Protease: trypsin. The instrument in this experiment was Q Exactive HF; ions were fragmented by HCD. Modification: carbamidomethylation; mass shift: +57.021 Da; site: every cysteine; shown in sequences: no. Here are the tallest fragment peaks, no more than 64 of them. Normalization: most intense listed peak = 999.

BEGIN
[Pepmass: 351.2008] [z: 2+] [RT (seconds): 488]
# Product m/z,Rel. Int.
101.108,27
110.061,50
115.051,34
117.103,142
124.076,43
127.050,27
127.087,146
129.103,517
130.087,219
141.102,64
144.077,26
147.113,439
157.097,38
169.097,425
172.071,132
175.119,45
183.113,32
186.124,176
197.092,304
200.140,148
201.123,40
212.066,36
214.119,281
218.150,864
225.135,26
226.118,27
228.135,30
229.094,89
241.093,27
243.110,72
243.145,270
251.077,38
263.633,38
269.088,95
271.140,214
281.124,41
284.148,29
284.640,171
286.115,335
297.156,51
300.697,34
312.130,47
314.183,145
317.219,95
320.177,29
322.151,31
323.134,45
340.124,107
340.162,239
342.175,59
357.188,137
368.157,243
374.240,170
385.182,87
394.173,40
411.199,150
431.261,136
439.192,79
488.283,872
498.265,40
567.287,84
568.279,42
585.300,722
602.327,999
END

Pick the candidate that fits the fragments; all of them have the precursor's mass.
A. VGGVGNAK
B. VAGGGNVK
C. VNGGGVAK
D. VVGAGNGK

Which one? C, VNGGGVAK. b and y ions matched to peaks: 6 for A, 4 for B, 10 for C and 3 for D.

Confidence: very strong
Peak identities:
K immonium: 101.108
internal GG: 115.051
y1-H2O: 129.103
y1-NH3: 130.087
internal NG-CO: 144.077
y1: 147.113
internal GV: 157.097
internal NG: 172.071
a2: 186.124
b2-NH3: 197.092
y2-H2O: 200.140
y2-NH3: 201.123
b2: 214.119
y2: 218.150
internal GVA: 228.135
internal NGG: 229.094
a3: 243.145
b3: 271.140
internal NGGG: 286.115
y3: 317.219
a5: 357.188
b5-NH3: 368.157
y4: 374.240
b5: 385.182
y5: 431.261
y6: 488.283
y7-NH3: 585.300
y7: 602.327